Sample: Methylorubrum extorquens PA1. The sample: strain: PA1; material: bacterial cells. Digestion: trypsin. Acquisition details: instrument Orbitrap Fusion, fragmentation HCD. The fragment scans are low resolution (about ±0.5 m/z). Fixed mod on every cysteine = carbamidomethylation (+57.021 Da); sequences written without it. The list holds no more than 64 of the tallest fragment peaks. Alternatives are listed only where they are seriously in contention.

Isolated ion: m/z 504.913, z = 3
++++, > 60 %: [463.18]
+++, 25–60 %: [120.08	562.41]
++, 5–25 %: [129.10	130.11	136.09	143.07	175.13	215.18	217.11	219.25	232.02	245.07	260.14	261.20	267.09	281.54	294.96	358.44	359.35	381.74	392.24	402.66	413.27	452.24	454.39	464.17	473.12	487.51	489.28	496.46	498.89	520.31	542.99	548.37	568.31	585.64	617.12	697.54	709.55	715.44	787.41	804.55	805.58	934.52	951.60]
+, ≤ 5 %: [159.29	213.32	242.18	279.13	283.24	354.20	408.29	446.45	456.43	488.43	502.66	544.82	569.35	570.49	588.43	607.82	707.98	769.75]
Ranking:
1) KPNTFTDFVACGR: 99%
Modified residues: only the fixed ones
Elemental formula: C66H101N19O20S
Intensity explained: 47%
Bond coverage: 5 of 12
Observed mass: 1511.717 Da
What each peak is: y1 = 175.13, y3 = 392.24, y5 = 562.41, y6 = 709.55, b5 = 588.43, b7 = 804.55, b8 = 951.60, b5-H2O = 570.49, y2 or y4++ = 232.02, y4 or y8++ = 463.18, F immonium = 120.08, b7 M+1 = 805.58